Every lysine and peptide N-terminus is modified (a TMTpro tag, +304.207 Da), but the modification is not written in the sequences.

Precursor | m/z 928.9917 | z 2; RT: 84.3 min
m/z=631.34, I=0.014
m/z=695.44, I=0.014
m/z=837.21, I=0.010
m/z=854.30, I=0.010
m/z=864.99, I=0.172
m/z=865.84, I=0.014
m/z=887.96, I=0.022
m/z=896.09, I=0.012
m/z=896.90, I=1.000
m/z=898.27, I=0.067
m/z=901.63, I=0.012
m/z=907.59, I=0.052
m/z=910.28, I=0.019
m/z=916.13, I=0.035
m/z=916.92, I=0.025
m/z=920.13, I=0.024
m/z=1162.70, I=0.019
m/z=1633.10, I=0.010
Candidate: QM[+15.9949]DIIVSEVSM[+15.9949]IR
Estimated probability: 60%
Measured neutral mass: 1855.969 Da
What each peak is: 695.44 -> b3, 920.13 -> p-H2O²⁺

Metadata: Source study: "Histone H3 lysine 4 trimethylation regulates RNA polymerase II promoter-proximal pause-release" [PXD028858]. The analysed material came from Mus musculus. Conditions of this sample: strain: E14 embryonic stem cells, DPY30-mAID; material: cells; extract: immunoprecipitate; mixed conditions: vehicle (DMSO) 0 h and auxin 8 h; anti-RNA polymerase II and IgG control pull-downs. Protein digestion was performed with trypsin. The fragmentation method was CID, and the measurements were made on Orbitrap Fusion Lumos. Low-resolution MS/MS; allow 0.5 m/z on fragment masses.